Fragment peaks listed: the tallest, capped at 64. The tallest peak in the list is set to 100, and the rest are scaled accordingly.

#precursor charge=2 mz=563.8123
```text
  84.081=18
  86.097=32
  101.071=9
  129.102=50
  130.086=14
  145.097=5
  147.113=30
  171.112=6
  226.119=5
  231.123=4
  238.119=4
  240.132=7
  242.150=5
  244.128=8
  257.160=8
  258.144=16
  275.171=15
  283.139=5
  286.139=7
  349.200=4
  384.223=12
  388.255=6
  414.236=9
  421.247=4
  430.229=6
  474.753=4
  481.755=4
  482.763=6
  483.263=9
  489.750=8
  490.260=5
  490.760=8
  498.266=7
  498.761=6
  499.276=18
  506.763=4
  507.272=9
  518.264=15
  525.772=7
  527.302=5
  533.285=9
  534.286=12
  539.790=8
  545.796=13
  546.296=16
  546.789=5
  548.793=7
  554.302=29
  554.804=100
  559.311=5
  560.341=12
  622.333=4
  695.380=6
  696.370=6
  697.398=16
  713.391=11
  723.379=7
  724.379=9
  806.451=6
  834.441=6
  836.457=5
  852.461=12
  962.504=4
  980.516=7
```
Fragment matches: y1 +K = 147.113, y2 +Q = 275.171, y3 +L = 388.255, y5 +AT = 560.341, y6 +H(+15.99) = 713.391, y7++ +K = 421.247, y9++ +GD = 507.272, b2 +LG = 171.112, b3 +D = 286.139, b4 +K = 414.236, b8 = 852.461, b9 +Q = 980.516, b9++ = 490.760, y1-H2O = 129.102, y1-NH3 = 130.086, y2-H2O = 257.160, y6-H2O = 695.380, y6-NH3 = 696.370, y9-H2O++ = 498.266, y9-NH3++ = 498.761, b8-H2O = 834.441, b9-H2O = 962.504, b9-H2O++ = 481.755, a3 = 258.144, precursor-H2O++ = 554.804, int LQ = 242.150, int DK = 244.128, immonium K-NH3 = 84.081, immonium L/I = 86.097, immonium Q = 101.071
Proposed sequence: LGDKH(+15.99)ATLQK (0.60)
Measured neutral mass: 1125.610 Da

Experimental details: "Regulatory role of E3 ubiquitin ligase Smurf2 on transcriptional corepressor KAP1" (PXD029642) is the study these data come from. The analysed material came from Homo sapiens. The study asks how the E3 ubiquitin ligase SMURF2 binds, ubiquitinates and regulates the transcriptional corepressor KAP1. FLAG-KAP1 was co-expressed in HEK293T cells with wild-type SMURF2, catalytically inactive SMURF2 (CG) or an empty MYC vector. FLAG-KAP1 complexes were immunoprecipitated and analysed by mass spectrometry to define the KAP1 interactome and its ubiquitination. HEK293T cells co-transfected (PEI); NP-40 lysis; anti-FLAG (or anti-MYC) immunoprecipitation; urea elution; LC-MS/MS on Q Exactive; Proteome Discoverer searches including GlyGly (ubiquitin remnant) and phospho modifications. Sample conditions: strain: HEK293T; material: cells; genotype: FLAG-KAP1 overexpression. Digestion of the proteins employed trypsin. Precursors were fragmented using HCD; instrument: Q Exactive.